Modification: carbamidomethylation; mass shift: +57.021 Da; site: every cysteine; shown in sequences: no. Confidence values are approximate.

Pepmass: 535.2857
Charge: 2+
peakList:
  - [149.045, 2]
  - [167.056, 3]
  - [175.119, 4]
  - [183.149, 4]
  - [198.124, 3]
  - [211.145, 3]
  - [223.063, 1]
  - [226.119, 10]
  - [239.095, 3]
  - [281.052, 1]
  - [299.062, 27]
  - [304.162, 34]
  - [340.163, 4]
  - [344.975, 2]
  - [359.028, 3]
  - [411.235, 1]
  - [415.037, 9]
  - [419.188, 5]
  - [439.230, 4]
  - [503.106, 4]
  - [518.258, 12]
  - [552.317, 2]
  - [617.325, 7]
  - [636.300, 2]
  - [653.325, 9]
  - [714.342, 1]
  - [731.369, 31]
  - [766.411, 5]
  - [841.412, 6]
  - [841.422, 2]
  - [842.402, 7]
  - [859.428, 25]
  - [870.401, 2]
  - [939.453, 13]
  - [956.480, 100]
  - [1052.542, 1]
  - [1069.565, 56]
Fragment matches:
- y1, 175.119
- y2, 304.162
- y3, 419.188
- y4, 518.258
- y5, 617.325
- y6, 731.369
- y7, 859.428
- y8, 956.480
- b2, 211.145
- b5, 552.317
- b7, 766.411
- y6-NH3, 714.342
- y7-H2O, 841.412
- y7-NH3, 842.402
- y8-NH3, 939.453
- a2, 183.149
- p, 1069.565
- internal PQ-CO, 198.124
- internal PQ, 226.119
- internal PQN, 340.163
- internal PQNV, 439.230
- internal PQNVVD, 653.325
Proposed peptide: IPQNVVDER, probability 0.99
PTMs: none
Error: +0.4 ppm
Share of listed intensity explained: 84%
Cleavages seen: 8 of 8
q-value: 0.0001
Taxon: Trichoplusia ni
Precursor neutral mass: 1068.557 Da
Order taken from the database: none

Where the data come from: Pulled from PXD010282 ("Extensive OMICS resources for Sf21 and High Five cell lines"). The study's record names Spodoptera frugiperda and Trichoplusia ni. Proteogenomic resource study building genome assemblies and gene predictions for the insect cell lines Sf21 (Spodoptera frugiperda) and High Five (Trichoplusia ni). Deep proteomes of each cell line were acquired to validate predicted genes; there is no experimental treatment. Recorded for this sample: strain: High Five; material: cells; extract: tryptic peptides, high pH reversed-phase prefractionated; method: MaxQuant Andromeda peak list, HCD FTMS. The enzyme used for digestion was trypsin. Fragment m/z values are singly charged equivalents where a charge could be assigned, and as recorded otherwise.